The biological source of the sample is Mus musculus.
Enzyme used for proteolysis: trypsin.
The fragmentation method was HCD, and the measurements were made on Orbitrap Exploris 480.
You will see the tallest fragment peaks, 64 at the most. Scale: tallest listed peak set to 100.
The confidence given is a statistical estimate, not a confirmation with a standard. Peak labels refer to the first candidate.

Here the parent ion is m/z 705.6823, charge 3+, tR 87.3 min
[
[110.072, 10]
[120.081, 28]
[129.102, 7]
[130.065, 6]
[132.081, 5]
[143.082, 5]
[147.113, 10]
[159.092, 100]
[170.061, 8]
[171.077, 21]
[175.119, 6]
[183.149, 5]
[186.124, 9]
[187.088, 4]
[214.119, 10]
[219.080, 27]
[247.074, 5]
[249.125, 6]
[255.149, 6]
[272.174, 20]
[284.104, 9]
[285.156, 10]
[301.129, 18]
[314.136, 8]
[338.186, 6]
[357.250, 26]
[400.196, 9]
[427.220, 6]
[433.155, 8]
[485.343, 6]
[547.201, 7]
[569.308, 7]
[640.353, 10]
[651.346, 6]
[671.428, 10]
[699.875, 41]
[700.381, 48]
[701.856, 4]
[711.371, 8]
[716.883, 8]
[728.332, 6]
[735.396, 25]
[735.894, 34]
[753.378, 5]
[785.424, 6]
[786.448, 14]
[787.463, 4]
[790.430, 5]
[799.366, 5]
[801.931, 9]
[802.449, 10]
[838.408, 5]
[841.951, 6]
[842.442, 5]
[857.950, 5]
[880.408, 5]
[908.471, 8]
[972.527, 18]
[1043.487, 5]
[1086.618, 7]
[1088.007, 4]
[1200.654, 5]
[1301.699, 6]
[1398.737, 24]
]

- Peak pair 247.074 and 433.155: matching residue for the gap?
  The two peaks differ by 186.081; this matches tryptophan (W), residue mass 186.079.

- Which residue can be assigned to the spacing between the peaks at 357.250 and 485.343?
  The separation is 128.093, consistent with lysine (K) at residue mass 128.095.

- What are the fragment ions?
  147.113	y1 +K
357.250	y3 +PL
485.343	y4 +K
671.428	y5 +W
786.448	y6 +D
972.527	y7 +W
1200.654	y9 +DL
1301.699	y10 +T
651.346	y10^2+
1398.737	y11 +P
699.875	y11^2+
735.396	y12^2+ +A
841.951	y14^2+ +NV
247.074	b2 +DM
433.155	b3 +W
547.201	b4 +N
129.102	y1-18
219.080	a2
186.124	internal NV-28
214.119	internal NV
285.156	internal NVA
301.129	internal WN
314.136	internal PTD
400.196	internal WNV
427.220	internal PTDL
159.092	W immonium
700.381	y11^2+ iso1
735.894	y12^2+ iso1

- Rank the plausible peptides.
  DMWNVAPTDLWDWKPLK, very high

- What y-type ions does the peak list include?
  y1, y3, y4, y5, y6, y7, y9, y10, y11, y12 and y14.